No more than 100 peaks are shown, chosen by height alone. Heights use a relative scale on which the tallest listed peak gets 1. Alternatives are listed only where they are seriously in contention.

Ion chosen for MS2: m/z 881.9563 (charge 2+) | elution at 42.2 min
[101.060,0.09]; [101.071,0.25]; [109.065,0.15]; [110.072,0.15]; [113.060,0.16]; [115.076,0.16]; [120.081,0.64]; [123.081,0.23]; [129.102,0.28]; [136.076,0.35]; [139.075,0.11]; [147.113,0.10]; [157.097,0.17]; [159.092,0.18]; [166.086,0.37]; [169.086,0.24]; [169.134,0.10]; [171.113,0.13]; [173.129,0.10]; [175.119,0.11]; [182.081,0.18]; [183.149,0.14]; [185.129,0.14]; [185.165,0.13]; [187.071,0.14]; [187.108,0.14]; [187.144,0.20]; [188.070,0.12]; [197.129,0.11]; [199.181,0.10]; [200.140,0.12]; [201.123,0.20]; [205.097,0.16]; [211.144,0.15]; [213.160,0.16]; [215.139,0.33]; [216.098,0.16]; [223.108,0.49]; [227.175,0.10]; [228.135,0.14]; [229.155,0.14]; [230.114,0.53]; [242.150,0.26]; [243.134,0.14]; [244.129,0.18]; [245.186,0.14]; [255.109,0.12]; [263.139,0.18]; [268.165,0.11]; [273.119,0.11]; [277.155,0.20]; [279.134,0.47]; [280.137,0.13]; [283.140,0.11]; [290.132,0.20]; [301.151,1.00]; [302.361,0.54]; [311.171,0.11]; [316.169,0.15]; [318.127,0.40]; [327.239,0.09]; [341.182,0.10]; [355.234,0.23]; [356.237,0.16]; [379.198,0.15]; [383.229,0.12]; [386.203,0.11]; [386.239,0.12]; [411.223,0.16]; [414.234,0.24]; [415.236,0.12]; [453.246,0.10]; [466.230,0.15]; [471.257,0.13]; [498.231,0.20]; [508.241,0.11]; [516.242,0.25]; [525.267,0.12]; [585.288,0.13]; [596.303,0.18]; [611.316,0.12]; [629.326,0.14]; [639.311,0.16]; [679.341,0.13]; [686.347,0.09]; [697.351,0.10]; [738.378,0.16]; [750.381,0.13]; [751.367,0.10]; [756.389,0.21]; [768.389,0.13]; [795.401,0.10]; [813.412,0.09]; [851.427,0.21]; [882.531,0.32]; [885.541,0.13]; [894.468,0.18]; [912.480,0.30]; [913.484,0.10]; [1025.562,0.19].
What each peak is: 166.09 [y1], 223.11 [y2], 379.20 [y4], 466.23 [y5], 851.43 [y9], 230.11 [b2], 301.15 [b3], 414.23 [b4], 471.26 [b5], 756.39 [b8], 813.41 [b9], 912.48 [b10], 1025.56 [b11], 205.10 [y2-H2O], 283.14 [b3-H2O], 453.25 [b5-H2O], 639.31 [b7-H2O], 738.38 [b8-H2O], 795.40 [b9-H2O], 894.47 [b10-H2O], 386.24 [a4], 242.15 [internal ALG], 244.13 [internal SGV], 255.11 [internal GSQ-H2O], 273.12 [internal GSQ], 386.20 [internal IGSQ], 101.07 [imm. Q], 120.08 [imm. F], 415.24 [b4 isotope], 913.48 [b10 isotope]
Rank 1: TQALGEGVGVIGSQSGVGF - confident, 99%
Modifications: none; Precursor mass error: +4.7 ppm; Share of listed intensity explained: 38%; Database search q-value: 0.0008; Cleavage: one end was not made by the enzyme

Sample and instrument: Derived from Legionella pneumophila. Peptides were generated by digestion with trypsin. Mass spectrometer: Q Exactive. Fragmentation method: HCD.